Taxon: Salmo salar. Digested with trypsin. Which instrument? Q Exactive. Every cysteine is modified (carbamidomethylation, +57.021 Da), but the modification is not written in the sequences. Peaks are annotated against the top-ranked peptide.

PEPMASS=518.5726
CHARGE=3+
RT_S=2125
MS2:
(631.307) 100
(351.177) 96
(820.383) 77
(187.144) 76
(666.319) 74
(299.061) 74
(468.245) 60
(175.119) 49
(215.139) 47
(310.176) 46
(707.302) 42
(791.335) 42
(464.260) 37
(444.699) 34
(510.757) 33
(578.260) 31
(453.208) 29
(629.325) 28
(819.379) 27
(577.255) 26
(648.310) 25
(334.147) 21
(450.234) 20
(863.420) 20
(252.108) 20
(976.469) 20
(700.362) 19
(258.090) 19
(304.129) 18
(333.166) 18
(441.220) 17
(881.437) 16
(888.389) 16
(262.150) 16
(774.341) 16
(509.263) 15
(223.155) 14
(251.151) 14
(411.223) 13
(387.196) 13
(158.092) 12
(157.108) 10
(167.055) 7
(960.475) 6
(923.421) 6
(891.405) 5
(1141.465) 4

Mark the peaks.
y(2)+ +YK 310.18; y(3)+ +T 411.22; y(4)+ +G 468.25; y(5)+ +Y 631.31; y(6)+ +C 791.34; y(7)+ +P 888.39; y(7)++ 444.70; b(3)+ +VNH 351.18; b(4)+ +I 464.26; b(6)+ +SD 666.32; y(4)-H2O+ 450.23; b(3)-H2O+ 333.17; b(3)-NH3+ 334.15; b(6)-H2O+ 648.31; int(HI-CO) 223.16; int(HI) 251.15; int(NH) 252.11; int(PC) 258.09; int(HISD) 453.21

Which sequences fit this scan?
VNHISDPCYGTYK, almost certain

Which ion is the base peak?
Ion: y(5)+. m/z: 631.307. Corresponds to the last 5 residues (YGTYK), charge 1+.